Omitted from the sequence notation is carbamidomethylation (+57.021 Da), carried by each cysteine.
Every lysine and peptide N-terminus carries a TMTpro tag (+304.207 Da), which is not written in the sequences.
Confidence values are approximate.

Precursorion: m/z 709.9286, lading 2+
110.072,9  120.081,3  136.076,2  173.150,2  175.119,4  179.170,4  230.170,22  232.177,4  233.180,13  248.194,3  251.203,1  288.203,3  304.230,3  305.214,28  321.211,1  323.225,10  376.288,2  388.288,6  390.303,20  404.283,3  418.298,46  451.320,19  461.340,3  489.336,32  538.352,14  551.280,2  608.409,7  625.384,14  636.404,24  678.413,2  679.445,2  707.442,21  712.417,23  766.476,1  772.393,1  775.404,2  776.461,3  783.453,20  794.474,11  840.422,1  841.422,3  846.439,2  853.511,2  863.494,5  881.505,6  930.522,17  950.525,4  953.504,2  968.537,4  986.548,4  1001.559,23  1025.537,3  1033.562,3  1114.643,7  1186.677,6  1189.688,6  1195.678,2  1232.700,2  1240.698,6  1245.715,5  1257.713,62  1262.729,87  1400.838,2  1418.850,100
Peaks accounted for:
451.320	y1 +K
538.352	y2 +S
625.384	y3 +S
712.417	y4 +S
783.453	y5 +A
930.522	y6 +F
1001.559	y7 +A
418.298	b1 +L
489.336	b2 +A
636.404	b3 +F
707.442	b4 +A
794.474	b5 +S
881.505	b6 +S
968.537	b7 +S
776.461	b5-H2O
863.494	b6-H2O
950.525	b7-H2O
390.303	a1
461.340	a2
608.409	a3
679.445	a4
766.476	a5
853.511	a6
1418.850	p
120.081	imm(F)
305.214	whole tag
Proposed sequence: LAFASSSK - 99%
PTMs: only the fixed ones | Molecular formula: C52[13C]14H109N11[15N]4O18 | Monoisotopic mass: 1417.8426 Da | Explained intensity: 60% | Bond coverage: 7 of 7 | Protein: Multiple inositol polyphosphate phosphatase 1 (MINPP1, A0A9F3W0R8) | Residues: 22-29 | Species: Python bivittatus | Precursor neutral mass: 1417.843 Da | Order not fixed by the main ion series: none

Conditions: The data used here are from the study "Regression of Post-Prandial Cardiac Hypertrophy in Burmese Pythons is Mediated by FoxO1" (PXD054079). Source species: Python bivittatus. Peptides were generated by digestion with trypsin. Note that the instrument was Q Exactive HF-X. The peak lists were processed by MaxQuant, which moves fragments of known charge to their 1+ m/z.